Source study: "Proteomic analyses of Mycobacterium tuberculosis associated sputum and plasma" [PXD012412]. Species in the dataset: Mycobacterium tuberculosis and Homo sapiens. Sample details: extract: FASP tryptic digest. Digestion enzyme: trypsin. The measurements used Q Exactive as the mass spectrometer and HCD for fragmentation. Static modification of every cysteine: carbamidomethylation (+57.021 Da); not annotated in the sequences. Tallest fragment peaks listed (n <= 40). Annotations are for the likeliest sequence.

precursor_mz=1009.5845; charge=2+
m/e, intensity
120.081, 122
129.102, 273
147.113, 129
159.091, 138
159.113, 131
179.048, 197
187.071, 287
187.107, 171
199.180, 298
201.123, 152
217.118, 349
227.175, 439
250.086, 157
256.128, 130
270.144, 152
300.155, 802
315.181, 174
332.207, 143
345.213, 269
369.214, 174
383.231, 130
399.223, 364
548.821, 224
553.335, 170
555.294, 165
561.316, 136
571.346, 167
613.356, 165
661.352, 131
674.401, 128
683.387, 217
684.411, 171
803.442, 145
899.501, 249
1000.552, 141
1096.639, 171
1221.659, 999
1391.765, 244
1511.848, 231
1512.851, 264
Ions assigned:
m/z 1221.659: y(11)
m/z 300.155: int. IEG
m/z 227.175: b(2)
m/z 199.180: a(2)
m/z 129.102: y(1)-H2O
m/z 1391.765: y(13)
m/z 561.316: int. PVNHL
m/z 661.352: y(6)
m/z 147.113: y(1)
m/z 674.401: int. PVNHLI
Interpretation: LLLSSLGIPVNHLIEGSQK
ID confidence: strong
Other possibilities: none found
Modified residues: none
Chemical formula: C91H156N24O27
Share of listed intensity explained: 38%
Taxon: Homo sapiens
Observed mass: 2017.154 Da
Stretches of unproven order: L3-L6, G7-I8, P9-L13, I14-Q18